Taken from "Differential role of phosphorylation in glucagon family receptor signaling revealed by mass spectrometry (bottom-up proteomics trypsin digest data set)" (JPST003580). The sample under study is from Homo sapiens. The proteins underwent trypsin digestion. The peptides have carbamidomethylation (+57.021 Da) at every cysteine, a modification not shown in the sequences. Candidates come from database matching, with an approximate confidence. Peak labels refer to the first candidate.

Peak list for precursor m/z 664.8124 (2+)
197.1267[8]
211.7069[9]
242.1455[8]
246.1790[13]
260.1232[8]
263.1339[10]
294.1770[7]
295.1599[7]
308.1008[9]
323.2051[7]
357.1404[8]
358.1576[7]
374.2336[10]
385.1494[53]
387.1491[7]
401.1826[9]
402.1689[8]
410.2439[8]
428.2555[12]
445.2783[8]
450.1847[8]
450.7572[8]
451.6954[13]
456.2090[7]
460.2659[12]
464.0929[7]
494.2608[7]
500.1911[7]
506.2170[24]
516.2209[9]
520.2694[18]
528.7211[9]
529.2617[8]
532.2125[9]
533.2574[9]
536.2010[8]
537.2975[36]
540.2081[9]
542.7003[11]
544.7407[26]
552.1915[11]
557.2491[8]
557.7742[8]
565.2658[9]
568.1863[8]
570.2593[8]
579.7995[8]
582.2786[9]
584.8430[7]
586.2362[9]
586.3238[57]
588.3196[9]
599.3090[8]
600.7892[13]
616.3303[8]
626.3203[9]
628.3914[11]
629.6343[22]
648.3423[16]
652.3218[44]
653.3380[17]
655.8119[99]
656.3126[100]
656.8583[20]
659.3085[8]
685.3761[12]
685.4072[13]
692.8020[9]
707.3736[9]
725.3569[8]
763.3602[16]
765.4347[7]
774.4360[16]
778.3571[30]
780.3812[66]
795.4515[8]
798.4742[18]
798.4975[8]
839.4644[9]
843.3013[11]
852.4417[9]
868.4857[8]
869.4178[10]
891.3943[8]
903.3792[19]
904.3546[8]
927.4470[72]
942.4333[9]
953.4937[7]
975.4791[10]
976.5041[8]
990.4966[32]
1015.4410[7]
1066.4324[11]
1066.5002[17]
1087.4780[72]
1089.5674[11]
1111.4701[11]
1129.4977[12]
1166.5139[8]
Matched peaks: 246.1790 = y2+ +VK | 537.2975 = y4+ +QY | 652.3218 = y5+ +D | 780.3812 = y6+ +Q | 927.4470 = y7+ +F | 1087.4780 = y8+ +C | 600.7892 = y9++ +L | 242.1455 = b2+ +QL | 520.2694 = y4-NH3+ | 763.3602 = y6-NH3+ | 385.1494 = b3-NH3+ | 532.2125 = b4-NH3+ | 655.8119 = precursor-H2O++ | 263.1339 = internal YV | 308.1008 = internal CF | 506.2170 = internal DQYV | 656.3126 = precursor-H2O++ M+1
Leading candidate: QLCFQDQYVK
Reliability: confident
Modified residues: only the fixed ones
Calculated monoisotopic mass: 1327.6231 Da
Precursor error: -9.6 ppm
Explained intensity: 42%
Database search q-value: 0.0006
Source protein: Gem-associated protein 5 (GEMIN5, Q8TEQ6)
Position in protein: 971-980
Species: Homo sapiens
Order taken from the database: Q7-Y8, V9-K10